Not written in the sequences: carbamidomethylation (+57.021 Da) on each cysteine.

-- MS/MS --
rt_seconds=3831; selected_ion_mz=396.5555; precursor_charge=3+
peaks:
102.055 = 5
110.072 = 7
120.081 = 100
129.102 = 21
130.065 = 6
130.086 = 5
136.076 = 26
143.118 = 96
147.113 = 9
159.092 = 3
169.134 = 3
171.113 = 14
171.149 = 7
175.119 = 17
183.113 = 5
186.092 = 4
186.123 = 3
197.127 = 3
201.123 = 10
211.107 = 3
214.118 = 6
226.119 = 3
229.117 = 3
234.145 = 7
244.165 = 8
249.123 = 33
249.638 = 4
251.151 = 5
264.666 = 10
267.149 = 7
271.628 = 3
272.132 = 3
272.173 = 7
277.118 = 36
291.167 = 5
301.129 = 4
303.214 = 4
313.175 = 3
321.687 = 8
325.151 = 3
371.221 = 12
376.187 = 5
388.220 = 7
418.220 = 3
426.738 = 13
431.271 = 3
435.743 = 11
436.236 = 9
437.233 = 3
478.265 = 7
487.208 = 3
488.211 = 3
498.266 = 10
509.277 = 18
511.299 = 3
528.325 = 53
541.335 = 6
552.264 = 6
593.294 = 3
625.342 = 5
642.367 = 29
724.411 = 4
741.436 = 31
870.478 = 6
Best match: GLFEVNPQKR, probability 99%
PTMs: none
Elemental formula: C53H86N16O15
Precursor error: -1.0 ppm
Bond coverage: 8 of 9
Protein match: Adipocyte plasma membrane-associated protein (Apmap, Q9D7N9)
Explained peaks: 102.06 is imm(E) | 120.08 is imm(F) | 143.12 is a(2) | 171.11 is b(2) | 175.12 is y(1) | 186.12 is VN-CO internal | 201.12 is EV-CO internal | 211.11 is EV-H2O internal | 214.12 is VN internal | 226.12 is PQ internal | 229.12 is EV internal | 249.12 is FE-CO internal | 264.67 is y(4)^2 | 277.12 is FE internal | 303.21 is y(2) | 313.18 is y(5)-NH3^2 | 321.69 is y(5)^2 | 371.22 is y(6)^2 | 376.19 is FEV internal | 426.74 is y(7)-H2O^2 | 431.27 is y(3) | 435.74 is y(7)^2 | 498.27 is b(9)-H2O^2 | 509.28 is y(8)^2 | 511.30 is y(4)-NH3 | 528.33 is y(4) | 625.34 is y(5)-NH3 | 642.37 is y(5) | 724.41 is y(6)-NH3 | 741.44 is y(6) | 870.48 is y(7)

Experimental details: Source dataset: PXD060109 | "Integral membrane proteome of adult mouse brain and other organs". Sampled organism(s): Mus musculus. Sample details: genotype: wild type; material: forebrain; extract: integral membrane fraction (carbonate-extracted); time: adult. Cleaved with trypsin.